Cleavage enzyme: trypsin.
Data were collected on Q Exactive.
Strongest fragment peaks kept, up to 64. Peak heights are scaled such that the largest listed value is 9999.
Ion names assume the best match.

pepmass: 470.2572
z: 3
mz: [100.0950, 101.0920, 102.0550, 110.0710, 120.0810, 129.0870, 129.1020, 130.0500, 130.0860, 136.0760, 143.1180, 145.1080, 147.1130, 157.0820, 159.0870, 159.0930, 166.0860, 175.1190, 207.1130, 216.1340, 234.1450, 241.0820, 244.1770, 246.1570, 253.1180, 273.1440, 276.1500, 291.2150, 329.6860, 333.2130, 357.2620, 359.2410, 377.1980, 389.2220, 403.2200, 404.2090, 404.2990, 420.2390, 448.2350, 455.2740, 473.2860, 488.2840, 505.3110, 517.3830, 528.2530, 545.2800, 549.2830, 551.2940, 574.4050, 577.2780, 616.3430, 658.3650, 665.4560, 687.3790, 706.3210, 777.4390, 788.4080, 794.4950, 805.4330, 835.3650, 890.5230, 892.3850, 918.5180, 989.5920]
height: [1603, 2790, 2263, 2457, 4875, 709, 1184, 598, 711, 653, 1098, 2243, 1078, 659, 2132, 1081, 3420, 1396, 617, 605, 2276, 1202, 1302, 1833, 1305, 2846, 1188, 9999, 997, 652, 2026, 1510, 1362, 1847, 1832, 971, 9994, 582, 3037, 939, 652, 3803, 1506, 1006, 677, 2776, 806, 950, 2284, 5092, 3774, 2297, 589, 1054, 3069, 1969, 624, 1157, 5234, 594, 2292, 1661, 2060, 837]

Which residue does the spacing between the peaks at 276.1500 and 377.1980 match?
A difference of 101.0480 is observed; it matches threonine (T), residue mass 101.0477.

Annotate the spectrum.
102.0550 (E immonium), 145.1080 (tag ion), 276.1500 (b1), 291.2150 (y1), 377.1980 (b2), 404.2990 (y2), 420.2390 (a3), 448.2350 (b3), 517.3830 (y3), 549.2830 (a4), 574.4050 (y4), 577.2780 (b4), 706.3210 (b5), 835.3650 (b6), 892.3850 (b7)

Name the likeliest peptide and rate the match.
[+144.1021]-MTAEEEGLLK[+144.1021] - secure, 99%

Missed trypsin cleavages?
Count: 0.

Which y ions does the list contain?
y1, y2, y3 and y4.

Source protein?
L-lactate dehydrogenase C chain (Ldhc, P00342), residues 308 to 317.

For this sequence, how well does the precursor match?
By calculation the m/z is 470.2580, which means an error of -1.8 ppm.